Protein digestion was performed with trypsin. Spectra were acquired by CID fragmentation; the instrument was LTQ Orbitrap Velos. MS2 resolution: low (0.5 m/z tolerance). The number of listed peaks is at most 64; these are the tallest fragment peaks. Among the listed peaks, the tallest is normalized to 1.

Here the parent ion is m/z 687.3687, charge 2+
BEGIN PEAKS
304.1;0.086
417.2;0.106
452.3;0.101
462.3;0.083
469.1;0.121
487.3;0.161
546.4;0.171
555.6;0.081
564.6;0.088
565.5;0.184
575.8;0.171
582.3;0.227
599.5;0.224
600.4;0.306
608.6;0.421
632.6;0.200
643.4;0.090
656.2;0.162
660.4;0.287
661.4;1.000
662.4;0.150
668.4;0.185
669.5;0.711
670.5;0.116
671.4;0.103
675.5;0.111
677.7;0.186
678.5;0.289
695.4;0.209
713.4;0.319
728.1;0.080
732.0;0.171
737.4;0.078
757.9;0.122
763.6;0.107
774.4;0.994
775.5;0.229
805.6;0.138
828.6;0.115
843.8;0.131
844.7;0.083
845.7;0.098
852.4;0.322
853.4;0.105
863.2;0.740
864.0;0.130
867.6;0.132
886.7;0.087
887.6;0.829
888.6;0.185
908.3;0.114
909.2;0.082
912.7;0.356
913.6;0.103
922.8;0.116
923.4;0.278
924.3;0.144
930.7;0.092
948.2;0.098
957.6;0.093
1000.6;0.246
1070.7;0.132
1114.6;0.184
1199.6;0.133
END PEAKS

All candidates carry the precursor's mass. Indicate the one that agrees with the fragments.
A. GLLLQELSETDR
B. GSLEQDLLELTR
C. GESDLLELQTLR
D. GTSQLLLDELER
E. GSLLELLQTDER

The answer is D.

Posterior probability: 99%
Assigned peaks: 661.4 (y5), 774.4 (y6), 887.6 (y7), 608.6 (y10++), 713.4 (b7), 600.4 (b6), 678.5 (precursor-H2O++), 1000.6 (y8), 775.5 (y6 M+1), 582.3 (b6-H2O), 695.4 (b7-H2O), 888.6 (y7 M+1), 546.4 (y4), 487.3 (b5), 662.4 (y5 M+1), 1199.6 (b11), 1070.7 (b10), 828.6 (b8), 417.2 (y3), 957.6 (b9), 304.1 (y2)